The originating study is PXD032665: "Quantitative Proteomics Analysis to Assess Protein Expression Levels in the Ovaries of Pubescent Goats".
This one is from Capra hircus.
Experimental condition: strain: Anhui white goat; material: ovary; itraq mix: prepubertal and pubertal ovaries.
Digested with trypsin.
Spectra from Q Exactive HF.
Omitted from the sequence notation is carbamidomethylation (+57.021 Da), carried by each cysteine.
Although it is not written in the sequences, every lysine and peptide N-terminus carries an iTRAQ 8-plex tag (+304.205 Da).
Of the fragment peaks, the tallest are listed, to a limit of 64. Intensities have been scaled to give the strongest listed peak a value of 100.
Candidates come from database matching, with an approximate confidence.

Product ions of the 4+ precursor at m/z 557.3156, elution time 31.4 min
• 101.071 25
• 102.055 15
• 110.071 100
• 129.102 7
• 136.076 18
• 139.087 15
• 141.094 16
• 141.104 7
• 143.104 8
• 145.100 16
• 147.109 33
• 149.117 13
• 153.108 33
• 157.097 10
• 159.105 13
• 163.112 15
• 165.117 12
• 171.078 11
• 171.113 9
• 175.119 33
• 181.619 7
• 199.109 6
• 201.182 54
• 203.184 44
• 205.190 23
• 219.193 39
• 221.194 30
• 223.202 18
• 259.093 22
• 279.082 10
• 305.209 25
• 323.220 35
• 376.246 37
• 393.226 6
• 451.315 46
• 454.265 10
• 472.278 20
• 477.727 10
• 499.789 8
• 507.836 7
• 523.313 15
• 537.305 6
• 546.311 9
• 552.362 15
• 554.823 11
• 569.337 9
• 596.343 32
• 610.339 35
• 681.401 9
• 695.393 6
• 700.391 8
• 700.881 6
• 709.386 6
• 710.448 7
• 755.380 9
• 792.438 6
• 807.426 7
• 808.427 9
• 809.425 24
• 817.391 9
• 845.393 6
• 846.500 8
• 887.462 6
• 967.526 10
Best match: AFLDRPSQPTQETK (very high, 99%)
Precursor error: +3.0 ppm
Explained intensity: 24%
Backbone bonds with an ion: 9 of 13
Measured neutral mass: 2225.233 Da
Fragment annotation:
• 101.071 25 immonium Q
• 102.055 15 immonium E
• 110.071 100 ?
• 129.102 7 ?
• 136.076 18 ?
• 139.087 15 ?
• 141.094 16 ?
• 141.104 7 ?
• 143.104 8 ?
• 145.100 16 ?
• 147.109 33 ?
• 149.117 13 ?
• 153.108 33 ?
• 157.097 10 ?
• 159.105 13 ?
• 163.112 15 ?
• 165.117 12 ?
• 171.078 11 ?
• 171.113 9 ?
• 175.119 33 ?
• 181.619 7 ?
• 199.109 6 ?
• 201.182 54 ?
• 203.184 44 ?
• 205.190 23 ?
• 219.193 39 ?
• 221.194 30 ?
• 223.202 18 ?
• 259.093 22 ?
• 279.082 10 ?
• 305.209 25 cleaved tag
• 323.220 35 ?
• 376.246 37 b1
• 393.226 6 ?
• 451.315 46 y1
• 454.265 10 b5^2
• 472.278 20 ?
• 477.727 10 ?
• 499.789 8 ?
• 507.836 7 ?
• 523.313 15 b2
• 537.305 6 b7-H2O^2
• 546.311 9 b7^2
• 552.362 15 y2
• 554.823 11 ?
• 569.337 9 ?
• 596.343 32 ?
• 610.339 35 b8^2
• 681.401 9 y3
• 695.393 6 ?
• 700.391 8 b10-H2O^2
• 700.881 6 b10-NH3^2
• 709.386 6 b10^2
• 710.448 7 ?
• 755.380 9 ?
• 792.438 6 y4-NH3
• 807.426 7 ?
• 808.427 9 ?
• 809.425 24 ?
• 817.391 9 ?
• 845.393 6 ?
• 846.500 8 ?
• 887.462 6 ?
• 967.526 10 ?